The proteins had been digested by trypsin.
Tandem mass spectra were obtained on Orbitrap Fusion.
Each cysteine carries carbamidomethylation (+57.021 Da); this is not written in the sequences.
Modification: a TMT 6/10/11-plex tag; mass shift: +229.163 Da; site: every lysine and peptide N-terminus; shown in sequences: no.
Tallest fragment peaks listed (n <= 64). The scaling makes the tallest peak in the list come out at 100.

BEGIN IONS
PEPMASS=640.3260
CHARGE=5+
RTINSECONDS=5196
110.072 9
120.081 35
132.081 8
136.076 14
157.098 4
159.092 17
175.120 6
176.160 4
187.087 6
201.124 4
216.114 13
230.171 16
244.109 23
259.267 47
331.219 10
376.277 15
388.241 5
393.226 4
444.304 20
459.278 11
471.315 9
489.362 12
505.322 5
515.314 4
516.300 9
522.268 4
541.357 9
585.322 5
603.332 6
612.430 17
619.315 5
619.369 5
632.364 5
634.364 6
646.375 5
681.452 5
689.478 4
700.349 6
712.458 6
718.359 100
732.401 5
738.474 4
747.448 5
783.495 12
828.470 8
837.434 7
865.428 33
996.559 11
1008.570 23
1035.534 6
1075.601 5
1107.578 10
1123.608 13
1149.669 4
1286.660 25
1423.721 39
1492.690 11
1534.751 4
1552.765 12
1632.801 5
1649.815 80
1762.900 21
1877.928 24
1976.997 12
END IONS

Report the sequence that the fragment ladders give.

The precursor at m/z 640.3260, charge 5+, has a neutral mass of 3196.594 Da.

y ladder as read from the C-terminus, with water plus a proton (19.018) as the base:
y1 175.120: +156.102 = R
y3 393.226: +218.106 = possibly A + F (order not shown)
y4 522.268: +129.042 = E
y6 1008.570: +486.302 = possibly E + K(+229.16) (order not shown)
y7 1123.608: +115.038 = D
y8 1286.660: +163.052 = Y
y9 1423.721: +137.061 = H
y10 1552.765: +129.044 = E
y11 1649.815: +97.050 = P
y12 1762.900: +113.085 = L/I
y13 1877.928: +115.028 = D
y14 1976.997: +99.069 = V
Step from the final y ion to the whole peptide (MH+): 1220.60 = a stretch that the mass alone does not identify

Here is the b series, read from the N-terminus and starting from a proton (1.007):
b1 331.219: +330.212 = T with the terminal +229.16
b2 388.241: +57.022 = G
b3 459.278: +71.037 = A
b4 516.300: +57.022 = G
b5 603.332: +87.032 = S
b6 718.359: +115.027 = D
b7 865.428: +147.069 = F
b9 1035.534: +170.106 = possibly A + V, or G + L/I (order not shown)

Between the cleavages of b 1035.534 and y 1976.997, by the precursor mass: 186.08 = W

The steps fix TGAGSDF[gap 170.106]WVDLPEHYD[gap 486.302]E[gap 218.106]R, where a mass stands for residues that they leave open. L = Leu or Ile.

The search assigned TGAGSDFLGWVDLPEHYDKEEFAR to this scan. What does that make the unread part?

170.106 = LG (calculated 170.106)
486.302 = K[TMT6plex]E (calculated 486.300)
218.106 = FA (calculated 218.106)
Whole peptide: calculated 3196.587 Da, measured 3196.594.

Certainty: 99%
Fragment matches:
ion	m/z
y1	175.120
y3	393.226
y4	522.268
y6	1008.570
y7	1123.608
y8	1286.660
y9	1423.721
y10	1552.765
y11	1649.815
y12	1762.900
y13	1877.928
y14	1976.997
b1	331.219
b2	388.241
b3	459.278
b4	516.300
b5	603.332
b6	718.359
b7	865.428
b9	1035.534
y10-H2O	1534.751
y11-NH3	1632.801
b5-H2O	585.322
b6-H2O	700.349
a7	837.434
int. GW-CO	216.114
int. GW	244.109
immonium H	110.072
immonium F	120.081
immonium Y	136.076
immonium W	159.092
cleaved tag	230.171
Likely interfering peptide: GIALAGAYEVLEEK, charge 3, m/z 641.04; its peaks: y1 376.277, b3 471.315, y2 505.322, y3 634.364, b6 712.458, y4 747.448, b7 783.495, b9 1075.601